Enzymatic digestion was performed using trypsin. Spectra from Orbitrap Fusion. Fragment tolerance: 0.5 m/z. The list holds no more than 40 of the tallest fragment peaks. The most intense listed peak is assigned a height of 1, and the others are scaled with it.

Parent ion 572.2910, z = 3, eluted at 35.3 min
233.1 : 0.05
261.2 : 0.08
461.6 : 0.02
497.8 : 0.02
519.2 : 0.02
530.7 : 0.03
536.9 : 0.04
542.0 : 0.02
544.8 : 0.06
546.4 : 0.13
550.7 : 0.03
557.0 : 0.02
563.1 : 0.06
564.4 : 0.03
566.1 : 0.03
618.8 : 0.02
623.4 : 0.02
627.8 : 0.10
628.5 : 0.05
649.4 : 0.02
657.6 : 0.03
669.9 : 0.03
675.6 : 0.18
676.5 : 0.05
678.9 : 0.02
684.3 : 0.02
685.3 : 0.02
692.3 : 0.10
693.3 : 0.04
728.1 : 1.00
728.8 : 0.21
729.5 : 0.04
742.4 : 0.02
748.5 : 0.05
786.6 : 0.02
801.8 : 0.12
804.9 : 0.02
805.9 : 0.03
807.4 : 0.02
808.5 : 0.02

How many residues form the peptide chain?
It contains 14 residues.

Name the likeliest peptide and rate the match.
LFAEYAILHDYFGR
Estimated confidence: 99%

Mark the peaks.
y9++ (546.4); y10++ (627.8); y11++ (692.3); y12++ (728.1); y13++ (801.8); b2 (261.2); b7 (808.5); b12++ (742.4); a2 (233.1)

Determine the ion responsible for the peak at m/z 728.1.
The peak at m/z 728.1 is the ion y12++, which here means the last 12 residues (AEYAILHDYFGR), charge 2+.

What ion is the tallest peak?
Ion: y12++. m/z: 728.1. Corresponds to the last 12 residues (AEYAILHDYFGR), charge 2+.

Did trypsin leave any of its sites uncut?
None present.